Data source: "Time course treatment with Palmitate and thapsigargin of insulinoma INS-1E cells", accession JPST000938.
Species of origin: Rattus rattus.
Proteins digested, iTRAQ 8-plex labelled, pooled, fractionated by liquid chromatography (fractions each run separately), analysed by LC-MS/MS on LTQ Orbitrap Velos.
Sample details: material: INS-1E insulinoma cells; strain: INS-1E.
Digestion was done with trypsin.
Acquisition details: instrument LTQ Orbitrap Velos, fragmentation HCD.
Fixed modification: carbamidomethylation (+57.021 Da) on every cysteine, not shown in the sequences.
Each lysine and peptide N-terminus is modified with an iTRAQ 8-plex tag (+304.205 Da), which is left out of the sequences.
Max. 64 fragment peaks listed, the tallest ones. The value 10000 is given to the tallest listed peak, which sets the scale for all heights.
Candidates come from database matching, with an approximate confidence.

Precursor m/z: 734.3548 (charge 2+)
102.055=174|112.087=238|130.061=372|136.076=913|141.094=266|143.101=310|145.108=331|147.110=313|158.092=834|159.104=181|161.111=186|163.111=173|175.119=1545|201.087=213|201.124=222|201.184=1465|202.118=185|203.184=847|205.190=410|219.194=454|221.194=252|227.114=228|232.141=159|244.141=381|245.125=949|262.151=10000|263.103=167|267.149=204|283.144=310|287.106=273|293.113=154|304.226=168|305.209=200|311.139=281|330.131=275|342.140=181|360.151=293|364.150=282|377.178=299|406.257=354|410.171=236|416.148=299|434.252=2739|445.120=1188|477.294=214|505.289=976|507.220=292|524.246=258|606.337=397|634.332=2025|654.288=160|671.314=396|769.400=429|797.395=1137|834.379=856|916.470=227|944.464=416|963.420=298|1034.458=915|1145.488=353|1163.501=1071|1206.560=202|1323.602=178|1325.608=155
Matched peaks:
| m/z | ion |
|---|---|
| 175.119 | y1 +R |
| 262.151 | y2 +S |
| 377.178 | y3 +D |
| 524.246 | y4 +F |
| 671.314 | y5 +F |
| 834.379 | y6 +Y |
| 963.420 | y7 +E |
| 1034.458 | y8 +A |
| 434.252 | b1 +E |
| 505.289 | b2 +A |
| 634.332 | b3 +E |
| 797.395 | b4 +Y |
| 944.464 | b5 +F |
| 1206.560 | b7 +FD |
| 158.092 | y1-17 |
| 244.141 | y2-18 |
| 245.125 | y2-17 |
| 360.151 | y3-17 |
| 507.220 | y4-17 |
| 654.288 | y5-17 |
| 406.257 | a1 |
| 477.294 | a2 |
| 606.337 | a3 |
| 769.400 | a4 |
| 916.470 | a5 |
| 201.087 | int. AE |
| 263.103 | int. FD |
| 283.144 | int. YF-28 |
| 293.113 | int. EY |
| 311.139 | int. YF |
| 364.150 | int. AEY |
| 410.171 | int. FFD |
| 102.055 | imm E |
| 112.087 | imm R-17 |
| 136.076 | imm Y |
| 305.209 | whole tag |
Peptide: EAEYFFDSR (near certain, 99%)
Mods: only the fixed ones
Precursor mass error: -2.3 ppm
Explained intensity: 74%
Cleavages seen: 8 of 8
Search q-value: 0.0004
Protein: RNA uridylyltransferase (Tut4, A0A8I6GFX3)
Location: 1292-1300
Order not fixed by the main ion series: none